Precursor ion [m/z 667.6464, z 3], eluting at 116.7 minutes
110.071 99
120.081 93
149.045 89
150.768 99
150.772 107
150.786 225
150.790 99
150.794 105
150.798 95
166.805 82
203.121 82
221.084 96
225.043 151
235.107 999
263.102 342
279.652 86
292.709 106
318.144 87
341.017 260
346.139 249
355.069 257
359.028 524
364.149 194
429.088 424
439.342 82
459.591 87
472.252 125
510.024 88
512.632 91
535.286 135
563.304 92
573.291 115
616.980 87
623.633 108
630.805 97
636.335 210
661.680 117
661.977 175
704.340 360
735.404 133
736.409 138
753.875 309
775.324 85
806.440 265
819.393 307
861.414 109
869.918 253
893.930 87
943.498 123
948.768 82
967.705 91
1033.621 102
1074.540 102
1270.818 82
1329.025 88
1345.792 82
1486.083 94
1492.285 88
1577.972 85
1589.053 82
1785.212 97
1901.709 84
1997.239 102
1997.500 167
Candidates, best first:
  DFTMVFDAMHAVTGPYAK (99%)
Molecular formula: C91H133N21O26S2 | Share of listed intensity explained: 47% | Bonds covered: 12 of 17 | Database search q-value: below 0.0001 | Protein match: phosphoglucomutase (alpha-D-glucose-1,6-bisphosphate-dependent) (CHLRE_06g278210v5, A8J8Z1) | Protein positions: 251-268 | Species: Chlamydomonas reinhardtii | Observed mass: 1999.917 Da | Residues the ladder does not order: D1-F2, G14-K18
Peak labels:
- y5, 535.286
- y6, 636.335
- y7, 735.404
- y8, 806.440
- y9, 943.498
- y9 2+, 472.252
- y10, 1074.540
- y11 2+, 573.291
- y12 2+, 630.805
- y13 2+, 704.340
- y14 2+, 753.875
- y15 2+, 819.393
- y16 2+, 869.918
- b2, 263.102
- b3, 364.149
- b3-H2O, 346.139
- a2, 235.107
- precursor-NH3 3+, 661.977
- internal GPY, 318.144
- Imm-H, 110.071
- Imm-F, 120.081

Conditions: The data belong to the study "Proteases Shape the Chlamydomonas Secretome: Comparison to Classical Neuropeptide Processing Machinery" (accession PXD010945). This sample is of Chlamydomonas reinhardtii origin. Experimental condition: material: soluble secretome of mating gametes; extract: SDS-PAGE gel slice, tryptic digest. Digestion protease: trypsin. Analysis was carried out on Orbitrap Fusion.